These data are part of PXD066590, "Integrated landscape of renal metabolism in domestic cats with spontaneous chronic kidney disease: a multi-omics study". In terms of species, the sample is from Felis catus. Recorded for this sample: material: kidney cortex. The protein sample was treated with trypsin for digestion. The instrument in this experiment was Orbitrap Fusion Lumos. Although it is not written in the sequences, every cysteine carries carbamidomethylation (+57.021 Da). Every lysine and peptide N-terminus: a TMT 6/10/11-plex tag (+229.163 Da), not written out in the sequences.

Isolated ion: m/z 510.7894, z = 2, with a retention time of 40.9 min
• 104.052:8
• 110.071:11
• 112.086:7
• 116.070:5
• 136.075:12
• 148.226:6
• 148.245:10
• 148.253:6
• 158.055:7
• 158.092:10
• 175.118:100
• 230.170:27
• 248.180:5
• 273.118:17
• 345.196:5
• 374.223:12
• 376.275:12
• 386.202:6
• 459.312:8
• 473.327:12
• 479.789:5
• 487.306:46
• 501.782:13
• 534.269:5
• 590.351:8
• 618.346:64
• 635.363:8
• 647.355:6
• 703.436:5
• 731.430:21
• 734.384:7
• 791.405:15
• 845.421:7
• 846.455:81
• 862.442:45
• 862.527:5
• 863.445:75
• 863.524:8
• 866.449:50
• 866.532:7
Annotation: y1 +R at 175.12 | y4 +MLD at 534.27 | y5 +I at 647.36 | y6 +S at 734.38 | b2 +GS at 374.22 | b3 +I at 487.31 | b4 +M at 618.35 | b5 +L at 731.43 | b6 +D at 846.46 | y1-NH3 at 158.09 | y2-NH3 at 273.12 | y3-NH3 at 386.20 | a3 at 459.31 | a4 at 590.35 | a5 at 703.44 | prec-H2O²⁺ at 501.78 | imm(M) at 104.05 | imm(R-NH3) at 112.09 | intact tag at 230.17
ID: GSIMLDR (near certain, 99%)
Mods: only the fixed ones; Molecular formula: C40[13C]4H78N11[15N]O13S; Explained intensity: 59%; Bonds covered: 6 of 6; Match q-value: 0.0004; Protein: Anion exchange protein (SLC4A4, A0ABI7XV37); Residues: 203-209; Observed mass: 1019.564 Da